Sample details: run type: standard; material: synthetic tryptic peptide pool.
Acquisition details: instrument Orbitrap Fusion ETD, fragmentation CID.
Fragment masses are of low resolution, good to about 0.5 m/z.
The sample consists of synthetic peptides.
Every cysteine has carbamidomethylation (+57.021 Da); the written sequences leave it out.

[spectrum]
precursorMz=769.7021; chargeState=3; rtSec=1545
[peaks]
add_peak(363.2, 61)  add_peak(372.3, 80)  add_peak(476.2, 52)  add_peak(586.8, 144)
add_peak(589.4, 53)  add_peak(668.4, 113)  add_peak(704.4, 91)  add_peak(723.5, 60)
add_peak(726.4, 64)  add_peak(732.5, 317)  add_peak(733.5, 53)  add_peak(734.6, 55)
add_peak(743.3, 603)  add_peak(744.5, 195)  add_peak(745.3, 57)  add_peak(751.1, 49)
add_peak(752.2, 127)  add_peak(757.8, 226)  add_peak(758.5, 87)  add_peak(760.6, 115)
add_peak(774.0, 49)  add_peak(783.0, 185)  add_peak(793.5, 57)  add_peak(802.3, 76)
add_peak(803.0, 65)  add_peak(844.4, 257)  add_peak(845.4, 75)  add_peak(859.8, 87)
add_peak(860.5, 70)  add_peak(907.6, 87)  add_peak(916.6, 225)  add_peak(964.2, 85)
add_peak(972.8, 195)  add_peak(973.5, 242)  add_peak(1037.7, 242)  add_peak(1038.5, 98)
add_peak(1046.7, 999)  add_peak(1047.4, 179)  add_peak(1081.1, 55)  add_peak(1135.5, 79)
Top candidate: SKFIIDDHTDYQTPQGENAK (prob. 0.99)
Order not shown by the fragments: S1-K2, D7-D10, P14-A19
Explained peaks: 1046.7 (y18++), 743.3 (y7), 732.5 (b12++), 844.4 (y8), 1037.7 (y18-H2O++), 916.6 (y16++), 744.5 (y7 M+1), 972.8 (y17++), 783.0 (b13++), 586.8 (b10++), 668.4 (b11++), 704.4 (b6), 859.8 (y15++), 907.6 (y16-H2O++), 964.2 (y17-H2O++), 372.3 (y7++), 1135.5 (y10), 845.4 (y8 M+1), 363.2 (b3), 723.5 (b12-H2O++), 793.5 (y14-H2O++), 1081.1 (b19++), 589.4 (b5), 476.2 (b4), 774.0 (b13-H2O++)